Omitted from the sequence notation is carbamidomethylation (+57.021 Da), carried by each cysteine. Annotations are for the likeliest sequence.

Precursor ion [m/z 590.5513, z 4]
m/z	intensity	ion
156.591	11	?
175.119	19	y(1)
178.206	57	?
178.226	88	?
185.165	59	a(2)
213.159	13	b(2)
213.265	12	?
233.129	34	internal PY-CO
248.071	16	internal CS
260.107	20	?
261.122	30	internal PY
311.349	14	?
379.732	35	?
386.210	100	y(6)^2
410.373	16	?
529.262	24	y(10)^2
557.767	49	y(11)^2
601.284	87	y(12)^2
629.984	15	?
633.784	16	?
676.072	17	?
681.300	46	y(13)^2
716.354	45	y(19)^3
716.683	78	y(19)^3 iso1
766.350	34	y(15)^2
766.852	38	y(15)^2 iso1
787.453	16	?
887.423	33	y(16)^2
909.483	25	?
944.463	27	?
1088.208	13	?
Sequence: VLPYLK[+114.0429]GICSGGGGDPERVDR - 0.90
Modifications: a diglycine remnant of ubiquitin on K6
Molecular formula: C100H163N31O33S
Calculated mass: 2358.1750 Da
Explained intensity: 65%
Bonds covered: 9 of 20
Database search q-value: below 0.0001
Protein's organism: Homo sapiens
Observed mass: 2358.176 Da
Order not fixed by the main ion series: V1-L2, P3-L5, G7-I8, G12-D15, P16-D20

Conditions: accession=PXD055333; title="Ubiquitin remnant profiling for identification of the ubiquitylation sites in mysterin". The sample comes from Homo sapiens. The sample: strain: HEK293T; material: cells; genotype: mysterin RING finger and ATPase mutant (H4014N/K2426A/K2775A) overexpression; extract: K-ε-GG ubiquitin remnant peptide enrichment. The enzyme used for digestion was trypsin. The fragmentation method was HCD, and the measurements were made on Orbitrap Fusion Lumos.